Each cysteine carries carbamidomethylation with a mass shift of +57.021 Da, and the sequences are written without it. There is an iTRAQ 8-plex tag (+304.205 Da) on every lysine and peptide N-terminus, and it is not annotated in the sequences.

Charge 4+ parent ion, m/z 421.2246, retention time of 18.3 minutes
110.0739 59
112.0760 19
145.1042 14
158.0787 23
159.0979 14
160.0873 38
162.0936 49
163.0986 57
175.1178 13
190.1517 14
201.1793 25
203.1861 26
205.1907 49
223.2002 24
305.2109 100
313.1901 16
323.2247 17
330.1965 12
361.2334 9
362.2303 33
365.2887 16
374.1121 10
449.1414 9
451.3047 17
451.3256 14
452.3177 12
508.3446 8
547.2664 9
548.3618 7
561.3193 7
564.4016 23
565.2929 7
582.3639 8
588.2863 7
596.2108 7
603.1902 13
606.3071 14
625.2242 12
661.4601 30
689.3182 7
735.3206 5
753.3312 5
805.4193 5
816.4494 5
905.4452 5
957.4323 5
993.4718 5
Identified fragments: 451.3256 (y1 +K); 564.4016 (y2 +L); 661.4601 (y3 +P); 362.2303 (b1 +G); 606.3071 (b3 +ED); 753.3312 (b4 +M[+15.9949]); 588.2863 (b3-H2O); 735.3206 (b4-H2O); 110.0739 (Imm-H); 305.2109 (intact tag)
Assignment: GEDM[+15.9949]MHPLK
Confidence in the match: 0.80
Alternatives: GEDMM[+15.9949]HPLK - 0.15
Same sequence; the site is what is uncertain.
Protein match: DnaJ heat shock protein family (Hsp40) member A2 (DNAJA2, A0ABI7W6J3)
Location: 120-128
Species: Felis catus
Measured neutral mass: 1680.869 Da

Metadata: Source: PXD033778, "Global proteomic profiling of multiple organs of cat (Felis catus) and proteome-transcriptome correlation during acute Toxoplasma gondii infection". Taxon: Felis catus. Experimental condition: time: 7 days post-infection. Proteins were cut into peptides with trypsin. The instrument in this experiment was TripleTOF 5600.